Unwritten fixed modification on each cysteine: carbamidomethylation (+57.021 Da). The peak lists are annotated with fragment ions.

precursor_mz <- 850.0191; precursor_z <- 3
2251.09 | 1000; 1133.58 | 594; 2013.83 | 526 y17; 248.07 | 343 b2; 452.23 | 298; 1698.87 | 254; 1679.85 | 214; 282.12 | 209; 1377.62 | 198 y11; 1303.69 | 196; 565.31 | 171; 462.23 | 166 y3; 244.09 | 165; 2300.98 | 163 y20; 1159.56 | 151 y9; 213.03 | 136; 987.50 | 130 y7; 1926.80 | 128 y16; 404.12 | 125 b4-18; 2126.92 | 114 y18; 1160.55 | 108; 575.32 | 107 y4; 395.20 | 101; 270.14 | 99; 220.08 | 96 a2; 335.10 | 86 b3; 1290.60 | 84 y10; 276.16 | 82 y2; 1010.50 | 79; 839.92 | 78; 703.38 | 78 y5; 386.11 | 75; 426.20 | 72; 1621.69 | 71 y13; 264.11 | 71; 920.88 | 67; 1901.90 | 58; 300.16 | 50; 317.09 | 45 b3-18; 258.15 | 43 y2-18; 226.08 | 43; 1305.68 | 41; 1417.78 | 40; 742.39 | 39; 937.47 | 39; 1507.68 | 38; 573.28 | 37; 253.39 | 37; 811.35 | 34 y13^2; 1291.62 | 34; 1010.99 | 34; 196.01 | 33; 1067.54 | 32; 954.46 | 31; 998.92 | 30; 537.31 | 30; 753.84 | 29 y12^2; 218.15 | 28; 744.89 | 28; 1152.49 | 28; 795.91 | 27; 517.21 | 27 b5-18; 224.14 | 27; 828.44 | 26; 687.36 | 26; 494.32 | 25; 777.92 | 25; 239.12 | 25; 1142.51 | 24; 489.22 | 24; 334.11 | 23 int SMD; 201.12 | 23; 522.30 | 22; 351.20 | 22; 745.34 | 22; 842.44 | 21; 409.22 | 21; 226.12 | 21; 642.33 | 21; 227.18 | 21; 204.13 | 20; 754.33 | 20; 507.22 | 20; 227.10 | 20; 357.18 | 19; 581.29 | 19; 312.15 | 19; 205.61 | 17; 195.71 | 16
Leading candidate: SCSSLSSSMDESMGDFHQLWEK (prob. 99%)
Elemental formula: C105H158N28O40S3 | Theoretical neutral mass: 2547.0352 Da | Precursor mass error: +0.1 ppm | Backbone bonds with an ion: 15 of 21 | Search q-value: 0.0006 | Protein: G-protein coupled receptors family 1 profile domain-containing protein (NEMVEDRAFT_v1g244471, A7SDA7) | Protein positions: 753-774 | Organism: Nematostella vectensis

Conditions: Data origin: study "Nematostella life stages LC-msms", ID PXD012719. Source organism: Nematostella vectensis. Digestion protease: trypsin. MS used: Q Exactive. Note that fragments of known charge are reported as if singly charged.